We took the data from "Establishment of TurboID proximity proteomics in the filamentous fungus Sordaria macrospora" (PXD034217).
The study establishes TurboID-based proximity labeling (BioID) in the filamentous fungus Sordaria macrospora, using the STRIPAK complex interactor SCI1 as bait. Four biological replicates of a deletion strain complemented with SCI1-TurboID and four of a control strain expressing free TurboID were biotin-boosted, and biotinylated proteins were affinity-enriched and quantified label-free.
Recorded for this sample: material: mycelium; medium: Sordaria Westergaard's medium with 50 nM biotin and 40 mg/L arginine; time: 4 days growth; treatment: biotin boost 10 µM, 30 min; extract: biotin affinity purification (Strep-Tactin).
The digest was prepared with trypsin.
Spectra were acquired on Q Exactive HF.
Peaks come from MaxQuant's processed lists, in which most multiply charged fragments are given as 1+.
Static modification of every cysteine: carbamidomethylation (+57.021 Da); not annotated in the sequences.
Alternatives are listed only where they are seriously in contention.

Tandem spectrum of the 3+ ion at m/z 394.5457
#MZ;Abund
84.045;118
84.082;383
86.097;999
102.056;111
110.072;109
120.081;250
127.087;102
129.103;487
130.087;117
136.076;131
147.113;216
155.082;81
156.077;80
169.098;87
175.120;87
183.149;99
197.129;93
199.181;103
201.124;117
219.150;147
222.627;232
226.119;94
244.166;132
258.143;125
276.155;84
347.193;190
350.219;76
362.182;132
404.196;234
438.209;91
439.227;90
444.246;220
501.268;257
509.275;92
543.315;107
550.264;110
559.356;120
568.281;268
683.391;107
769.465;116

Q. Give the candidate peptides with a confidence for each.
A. {"KFYELGPAEK": "99%"}

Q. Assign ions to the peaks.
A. imm. E-H2O (84.05), imm. K-NH3 (84.08), imm. L/I (86.10), imm. E (102.06), imm. F (120.08), int GP-CO (127.09), y1-H2O (129.10), y1-NH3 (130.09), imm. Y (136.08), y1 (147.11), int GP (155.08), int PA (169.10), y4++ (222.63), int GPA (226.12), y2-H2O (258.14), y2 (276.16), y3 (347.19), y4 (444.25), y5 (501.27), b4-H2O (550.26), b4 (568.28)